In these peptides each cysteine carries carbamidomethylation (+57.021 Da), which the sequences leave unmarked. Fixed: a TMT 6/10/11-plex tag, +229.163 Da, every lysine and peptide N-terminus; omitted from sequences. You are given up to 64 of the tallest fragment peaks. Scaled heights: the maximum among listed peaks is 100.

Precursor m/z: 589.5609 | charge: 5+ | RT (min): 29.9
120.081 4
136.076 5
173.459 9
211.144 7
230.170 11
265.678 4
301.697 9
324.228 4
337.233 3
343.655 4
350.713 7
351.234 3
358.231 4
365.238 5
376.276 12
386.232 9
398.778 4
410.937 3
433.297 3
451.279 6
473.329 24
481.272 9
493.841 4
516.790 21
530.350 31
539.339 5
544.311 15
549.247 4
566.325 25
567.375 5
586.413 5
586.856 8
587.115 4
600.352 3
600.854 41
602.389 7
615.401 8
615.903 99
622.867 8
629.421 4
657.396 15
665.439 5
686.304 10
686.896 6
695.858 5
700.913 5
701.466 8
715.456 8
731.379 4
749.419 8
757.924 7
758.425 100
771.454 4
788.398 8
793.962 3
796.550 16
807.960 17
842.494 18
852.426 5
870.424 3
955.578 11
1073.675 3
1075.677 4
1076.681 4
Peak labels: y1 at 376.28, y2 at 433.30, y3 at 530.35, y3(2+) at 265.68, y4 at 629.42, y5(2+) at 493.84, y6(2+) at 567.38, y7(2+) at 615.90, y7(3+) at 410.94, y8(2+) at 665.44, b4(2+) at 451.28, b6(2+) at 544.31, b7(2+) at 600.85, b8(2+) at 657.40, b9(2+) at 700.91, b10(2+) at 758.43, b11(2+) at 807.96, b10-18(2+) at 749.42, PFK internal at 602.39, F immonium at 120.08, whole tag at 230.17
Candidate peptides:
* KAQDEGLLSDVVPFKVPGK - very high
PTMs: only the fixed ones
Calculated mass: 2942.7616 Da
Explained intensity: 55%
Bond coverage: 14 of 18
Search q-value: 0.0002
Protein: Trifunctional enzyme subunit beta, mitochondrial (HADHB, P55084)
Residues: 254-272
Species: Homo sapiens

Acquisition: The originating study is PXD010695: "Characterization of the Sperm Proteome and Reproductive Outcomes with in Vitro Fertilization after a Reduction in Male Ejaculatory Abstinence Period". Sample source (organism): Homo sapiens. Conditions of this sample: material: sperm from semen; clinical group: normal. Proteins were proteolysed with trypsin. Mass spectrometer: Orbitrap Fusion. Fragmentation method: HCD.